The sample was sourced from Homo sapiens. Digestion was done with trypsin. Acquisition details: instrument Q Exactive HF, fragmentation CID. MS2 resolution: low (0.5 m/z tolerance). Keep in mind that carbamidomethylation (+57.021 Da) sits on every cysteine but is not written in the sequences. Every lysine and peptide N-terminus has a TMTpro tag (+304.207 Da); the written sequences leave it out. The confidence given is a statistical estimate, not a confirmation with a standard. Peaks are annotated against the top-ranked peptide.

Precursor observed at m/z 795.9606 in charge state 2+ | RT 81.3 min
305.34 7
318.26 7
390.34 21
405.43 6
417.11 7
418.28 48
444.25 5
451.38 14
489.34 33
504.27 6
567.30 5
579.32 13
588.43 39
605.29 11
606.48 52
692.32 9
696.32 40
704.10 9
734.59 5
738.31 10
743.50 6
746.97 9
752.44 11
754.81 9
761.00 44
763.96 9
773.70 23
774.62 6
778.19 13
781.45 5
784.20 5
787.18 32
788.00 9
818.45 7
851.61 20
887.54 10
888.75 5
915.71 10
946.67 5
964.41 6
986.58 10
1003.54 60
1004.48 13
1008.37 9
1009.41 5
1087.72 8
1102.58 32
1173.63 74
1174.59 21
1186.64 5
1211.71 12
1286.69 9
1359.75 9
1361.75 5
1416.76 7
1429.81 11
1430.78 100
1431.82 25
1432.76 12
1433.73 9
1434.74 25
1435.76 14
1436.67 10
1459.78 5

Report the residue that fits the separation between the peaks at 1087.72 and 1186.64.
The two peaks differ by 98.92; this matches valine (V), residue mass 99.07.

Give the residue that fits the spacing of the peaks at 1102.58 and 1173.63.
The gap amounts to 71.05; the matching residue is alanine (A) at residue mass 71.04.

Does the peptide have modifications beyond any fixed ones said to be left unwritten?
None.

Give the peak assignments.
504.27 y4 | 605.29 y5 | 818.45 y7 | 1003.54 y9 | 1102.58 y10 | 1173.63 y11 | 418.28 b1 | 489.34 b2 | 588.43 b3 | 887.54 b6 | 986.58 b7 | 1087.72 b8 | 1186.64 b9 | 1416.76 b11 | 390.34 a1 | 787.18 precursor-H2O++ | 1004.48 y9 isotope | 1174.59 y11 isotope

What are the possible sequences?
IAVGQNVTVTER [0.99]

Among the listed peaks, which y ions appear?
y4, y5, y7, y9, y10 and y11.

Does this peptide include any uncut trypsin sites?
There are none.